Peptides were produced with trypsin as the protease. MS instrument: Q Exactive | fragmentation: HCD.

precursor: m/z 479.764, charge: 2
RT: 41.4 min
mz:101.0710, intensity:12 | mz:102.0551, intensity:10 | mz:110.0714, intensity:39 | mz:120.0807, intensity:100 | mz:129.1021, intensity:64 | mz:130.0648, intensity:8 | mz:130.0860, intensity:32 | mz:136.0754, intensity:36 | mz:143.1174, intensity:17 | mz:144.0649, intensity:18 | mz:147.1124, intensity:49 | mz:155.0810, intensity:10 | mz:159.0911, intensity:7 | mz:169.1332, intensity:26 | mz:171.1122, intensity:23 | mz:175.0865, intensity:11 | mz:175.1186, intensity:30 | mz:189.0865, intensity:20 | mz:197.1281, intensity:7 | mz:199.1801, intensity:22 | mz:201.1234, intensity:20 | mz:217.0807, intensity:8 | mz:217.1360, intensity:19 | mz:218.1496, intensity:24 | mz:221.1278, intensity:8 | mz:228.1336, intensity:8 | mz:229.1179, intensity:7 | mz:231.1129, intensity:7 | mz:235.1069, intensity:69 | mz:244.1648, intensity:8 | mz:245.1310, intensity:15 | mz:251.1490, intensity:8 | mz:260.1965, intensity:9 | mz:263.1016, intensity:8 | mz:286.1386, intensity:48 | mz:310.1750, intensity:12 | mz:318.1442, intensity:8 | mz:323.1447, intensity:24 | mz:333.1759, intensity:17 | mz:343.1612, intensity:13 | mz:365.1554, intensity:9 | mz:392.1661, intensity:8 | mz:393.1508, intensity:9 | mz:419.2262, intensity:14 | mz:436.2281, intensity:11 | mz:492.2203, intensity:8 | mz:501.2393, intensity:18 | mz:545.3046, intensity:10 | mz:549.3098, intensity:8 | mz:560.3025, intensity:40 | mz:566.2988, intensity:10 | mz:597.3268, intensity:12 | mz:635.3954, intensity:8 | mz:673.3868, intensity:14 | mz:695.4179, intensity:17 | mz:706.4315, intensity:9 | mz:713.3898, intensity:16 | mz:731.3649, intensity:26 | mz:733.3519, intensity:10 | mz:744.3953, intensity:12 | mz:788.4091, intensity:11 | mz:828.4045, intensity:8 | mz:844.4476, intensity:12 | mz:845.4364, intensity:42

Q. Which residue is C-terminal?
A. Lysine, K.

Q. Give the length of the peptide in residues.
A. A total of 10 residues.

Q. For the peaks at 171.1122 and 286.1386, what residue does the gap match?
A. They sit 115.0264 apart, and that matches aspartate (D) (residue mass 115.0269).

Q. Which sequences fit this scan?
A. LGDLGGIDAK
Assignment confidence: 99%
Could also be: nothing close

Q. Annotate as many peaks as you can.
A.
  147.1124 y1
  218.1496 y2
  333.1759 y3
  560.3025 y6
  673.3868 y7
  788.4091 y8
  845.4364 y9
  171.1122 b2
  286.1386 b3
  129.1021 y1-H2O
  130.0860 y1-NH3
  201.1234 y2-NH3
  828.4045 y9-NH3
  143.1174 a2
  228.1336 internal-LGG
  343.1612 internal-GDLG

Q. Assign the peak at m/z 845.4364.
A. The ion at m/z 845.4364 is y9, corresponding to the last 9 residues (GDLGGIDAK), charge 1+.

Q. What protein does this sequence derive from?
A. Structural maintenance of chromosomes protein (glu, Q9U6I2), residues 624 to 633.